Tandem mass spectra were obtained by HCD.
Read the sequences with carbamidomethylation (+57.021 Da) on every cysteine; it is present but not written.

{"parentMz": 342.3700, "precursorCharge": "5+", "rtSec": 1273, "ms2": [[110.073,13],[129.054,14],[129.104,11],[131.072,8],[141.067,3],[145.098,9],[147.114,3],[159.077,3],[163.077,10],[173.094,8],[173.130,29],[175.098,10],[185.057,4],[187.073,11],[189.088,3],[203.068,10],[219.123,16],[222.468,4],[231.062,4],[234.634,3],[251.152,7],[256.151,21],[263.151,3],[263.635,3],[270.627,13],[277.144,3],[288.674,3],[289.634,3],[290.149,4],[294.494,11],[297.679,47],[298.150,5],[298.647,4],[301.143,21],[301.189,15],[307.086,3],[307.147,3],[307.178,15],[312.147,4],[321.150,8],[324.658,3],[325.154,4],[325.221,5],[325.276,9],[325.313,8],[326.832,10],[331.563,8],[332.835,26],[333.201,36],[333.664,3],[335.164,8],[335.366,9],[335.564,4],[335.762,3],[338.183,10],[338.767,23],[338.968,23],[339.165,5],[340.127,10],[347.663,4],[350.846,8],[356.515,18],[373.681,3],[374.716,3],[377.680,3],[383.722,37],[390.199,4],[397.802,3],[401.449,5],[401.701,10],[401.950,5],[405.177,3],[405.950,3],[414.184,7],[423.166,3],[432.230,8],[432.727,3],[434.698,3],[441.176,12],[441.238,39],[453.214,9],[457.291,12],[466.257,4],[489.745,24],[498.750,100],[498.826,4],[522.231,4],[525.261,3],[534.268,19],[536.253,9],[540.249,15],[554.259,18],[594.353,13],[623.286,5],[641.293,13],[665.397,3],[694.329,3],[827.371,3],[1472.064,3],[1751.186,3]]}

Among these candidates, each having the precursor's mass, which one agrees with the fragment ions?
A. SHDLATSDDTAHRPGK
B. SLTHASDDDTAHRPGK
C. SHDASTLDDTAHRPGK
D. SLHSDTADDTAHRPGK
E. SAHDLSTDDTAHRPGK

Option D: SLHSDTADDTAHRPGK. Ion types: b and y; matched: 17 for A, 15 for B, 16 for C, 23 for D and 16 for E.

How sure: secure, 99%
Peak annotations:
498.75  y9++
297.68  y5++
441.24  y8++
383.72  y7++
333.20  y6++
173.13  a2+
332.84  y9+++
489.75  y9-H2O++
338.97  p-NH3^5
338.77  p-H2O^5
256.15  y7+++
534.27  y10++
356.52  y10+++
301.19  y3+
540.25  b5+
594.35  y5+
641.29  b6+
110.07  imm(H)
270.63  b5++
457.29  y4+
441.18  int HSDT
129.10  y1-H2O+
187.07  int AD
294.49  y8+++
338.18  b3+
203.07  int SD
340.13  int HSD
145.10  int TA-CO
453.21  int LHSD
173.09  int TA
321.15  b6++
432.23  y8-H2O++
414.18  b8++
251.15  int LH
339.17  p-NH3^5 iso1
623.29  b6-H2O+
466.26  int TAHR
390.20  y11+++
231.06  int DD
222.47  y6+++
185.06  int SD-H2O
312.15  b6-H2O++
347.66  b7-H2O++
522.23  b5-H2O+
159.08  int AD-CO
665.40  y6+
374.72  y7-H2O++
432.73  y8-NH3++
147.11  y1+
525.26  y10-H2O++
405.18  b8-H2O++
694.33  b7-H2O+